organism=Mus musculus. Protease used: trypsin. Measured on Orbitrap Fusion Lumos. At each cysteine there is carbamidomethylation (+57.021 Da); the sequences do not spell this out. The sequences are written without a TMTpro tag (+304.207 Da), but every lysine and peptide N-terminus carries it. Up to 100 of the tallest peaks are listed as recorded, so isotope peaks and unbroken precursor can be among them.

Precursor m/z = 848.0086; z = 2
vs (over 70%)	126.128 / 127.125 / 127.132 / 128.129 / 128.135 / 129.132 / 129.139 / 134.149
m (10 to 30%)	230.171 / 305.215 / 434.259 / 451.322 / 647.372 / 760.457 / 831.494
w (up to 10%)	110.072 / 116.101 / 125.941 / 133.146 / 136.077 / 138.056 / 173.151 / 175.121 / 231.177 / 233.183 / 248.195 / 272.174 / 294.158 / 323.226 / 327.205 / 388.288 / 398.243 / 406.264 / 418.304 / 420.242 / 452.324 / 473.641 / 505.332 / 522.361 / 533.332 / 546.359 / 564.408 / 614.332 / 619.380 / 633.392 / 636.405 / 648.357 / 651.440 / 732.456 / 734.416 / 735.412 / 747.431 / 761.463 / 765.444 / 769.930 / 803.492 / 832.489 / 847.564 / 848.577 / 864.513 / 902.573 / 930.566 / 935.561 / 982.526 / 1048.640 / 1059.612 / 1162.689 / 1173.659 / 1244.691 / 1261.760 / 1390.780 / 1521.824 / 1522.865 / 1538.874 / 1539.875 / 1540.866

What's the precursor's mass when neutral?
1694.003 Da, the result of (m/z minus 1.00728) times 2.

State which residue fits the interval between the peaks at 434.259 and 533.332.
Gap of 99.073 observed, consistent with residue mass 99.068 for valine (V).

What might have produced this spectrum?
EVNLAVENAK
Match confidence: 0.90

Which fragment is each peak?
126.13  reporter
127.13  reporter
127.13  reporter
128.13  reporter
128.14  reporter
129.13  reporter
129.14  reporter
133.15  reporter
134.15  reporter
305.22  tag ion
327.21  internal-VNL
398.24  internal-VNLA
406.26  a1
434.26  b1
451.32  y1
452.32  y1 isotope
505.33  a2
522.36  y2
533.33  b2
619.38  a3
636.41  y3
647.37  b3
747.43  y4-H2O
760.46  b4
761.46  b4 isotope
765.44  y4
831.49  b5
864.51  y5
902.57  a6
930.57  b6
935.56  y6
1048.64  y7
1059.61  b7
1162.69  y8
1173.66  b8
1244.69  b9
1261.76  y9